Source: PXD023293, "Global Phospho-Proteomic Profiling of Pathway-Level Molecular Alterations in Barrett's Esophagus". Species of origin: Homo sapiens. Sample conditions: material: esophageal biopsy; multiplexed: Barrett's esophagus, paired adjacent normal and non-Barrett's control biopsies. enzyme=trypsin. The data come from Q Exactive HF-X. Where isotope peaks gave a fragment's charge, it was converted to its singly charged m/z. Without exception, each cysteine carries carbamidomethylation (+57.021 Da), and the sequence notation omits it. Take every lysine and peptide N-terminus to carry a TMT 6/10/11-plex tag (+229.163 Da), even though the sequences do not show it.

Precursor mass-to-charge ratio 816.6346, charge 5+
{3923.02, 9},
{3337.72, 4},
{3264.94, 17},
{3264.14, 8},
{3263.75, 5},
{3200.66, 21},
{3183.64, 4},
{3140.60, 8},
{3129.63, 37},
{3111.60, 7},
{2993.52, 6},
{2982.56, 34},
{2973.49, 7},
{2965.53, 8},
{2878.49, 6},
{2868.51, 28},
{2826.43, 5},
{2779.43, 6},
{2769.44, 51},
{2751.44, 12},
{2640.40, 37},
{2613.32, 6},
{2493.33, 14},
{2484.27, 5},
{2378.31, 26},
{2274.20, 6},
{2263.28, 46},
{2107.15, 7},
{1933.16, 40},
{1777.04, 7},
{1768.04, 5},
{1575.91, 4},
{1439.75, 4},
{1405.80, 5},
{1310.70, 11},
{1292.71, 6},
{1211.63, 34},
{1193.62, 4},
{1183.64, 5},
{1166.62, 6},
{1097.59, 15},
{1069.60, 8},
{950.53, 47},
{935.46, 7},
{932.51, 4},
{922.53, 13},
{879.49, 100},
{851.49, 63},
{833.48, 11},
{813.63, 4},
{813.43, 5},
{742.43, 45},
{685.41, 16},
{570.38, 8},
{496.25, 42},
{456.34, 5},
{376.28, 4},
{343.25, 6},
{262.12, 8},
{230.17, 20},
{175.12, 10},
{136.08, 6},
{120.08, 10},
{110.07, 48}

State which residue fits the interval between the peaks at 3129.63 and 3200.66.
Gap 71.03: alanine (A), residue mass 71.04.

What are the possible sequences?
ILNN(deam)GHAFNVEFDDSQDKAVLKGGPLDGTYR
Certainty: confident, 98%

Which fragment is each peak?
mz,ion
110.07,immonium H
120.08,immonium F
136.08,immonium Y
175.12,y1
230.17,whole tag
262.12,internal FN
343.25,b1
456.34,b2
496.25,y4
570.38,b3
685.41,b4
742.43,b5
851.49,a6
879.49,b6
922.53,a7
932.51,b7-18
935.46,y9
950.53,b7
1069.60,a8
1097.59,b8
1183.64,a9
1193.62,b9-18
1211.63,b9
1292.71,y10
1310.70,b10
1405.80,y11
1439.75,b11
1575.91,y13
1933.16,y14
2263.28,y17
2378.31,y18
2493.33,y19
2640.40,y20
2751.44,y21-18
2769.44,y21
2868.51,y22
2965.53,y23-17
2982.56,y23
3111.60,y24-18
3129.63,y24
3183.64,y25-17
3200.66,y25
3337.72,y26

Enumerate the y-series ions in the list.
y1, y4, y9, y10, y11, y13, y14, y17, y18, y19, y20, y21, y22, y23, y24, y25 and y26.

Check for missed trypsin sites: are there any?
2 altogether: after K18 and K22.

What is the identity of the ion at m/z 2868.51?
The peak at m/z 2868.51 is assigned to y22, which represents the last 22 residues (VEFDDSQDKAVLKGGPLDGTYR), charge 1+.